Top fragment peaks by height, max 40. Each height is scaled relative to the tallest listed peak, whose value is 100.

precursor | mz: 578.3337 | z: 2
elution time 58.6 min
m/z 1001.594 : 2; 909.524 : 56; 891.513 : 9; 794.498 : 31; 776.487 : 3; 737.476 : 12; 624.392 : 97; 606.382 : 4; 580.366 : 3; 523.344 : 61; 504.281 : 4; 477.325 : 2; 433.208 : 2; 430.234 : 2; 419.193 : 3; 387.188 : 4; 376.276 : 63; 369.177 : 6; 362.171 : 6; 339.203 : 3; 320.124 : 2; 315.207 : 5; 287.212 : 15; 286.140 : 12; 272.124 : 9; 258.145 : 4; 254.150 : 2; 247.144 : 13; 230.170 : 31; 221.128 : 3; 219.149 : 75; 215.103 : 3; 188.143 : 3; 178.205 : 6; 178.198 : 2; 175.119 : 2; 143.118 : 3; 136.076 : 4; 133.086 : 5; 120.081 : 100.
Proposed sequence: FVDGLTFK[TMT6plex]
Assignment confidence: 99%
Also possible: nothing close
Modifications: a TMT 6/10/11-plex tag on K8
Backbone bonds with an ion: 6 of 7
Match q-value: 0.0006
Protein match: Putative helicase MOV-10 (Mov10, P23249)
Organism: Mus musculus
Precursor neutral mass: 1154.653 Da
Order taken from the database: F1-V2
Marked peaks: 376.276 y1; 523.344 y2; 624.392 y3; 737.476 y4; 794.498 y5; 909.524 y6; 247.144 b2; 362.171 b3; 419.193 b4; 606.382 y3-H2O; 776.487 y5-H2O; 891.513 y6-H2O; 219.149 a2; 215.103 internal-VD; 272.124 internal-VDG; 286.140 internal-DGL; 387.188 internal-DGLT; 120.081 F immonium; 230.170 whole tag

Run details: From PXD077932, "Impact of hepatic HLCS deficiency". Sample organism: Mus musculus. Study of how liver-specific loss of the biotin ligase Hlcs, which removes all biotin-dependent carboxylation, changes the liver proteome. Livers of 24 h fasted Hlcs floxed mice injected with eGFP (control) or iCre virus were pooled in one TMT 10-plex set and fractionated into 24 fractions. Experimental condition: run type: fraction series; material: liver; genotype: Hlcs floxed; time: 24 h fasted; tmt mix: eGFP-injected control and iCre-injected Hlcs liver knockout; fraction: 8. enzyme=trypsin. Spectra were acquired by HCD fragmentation; the instrument was Orbitrap Fusion Lumos.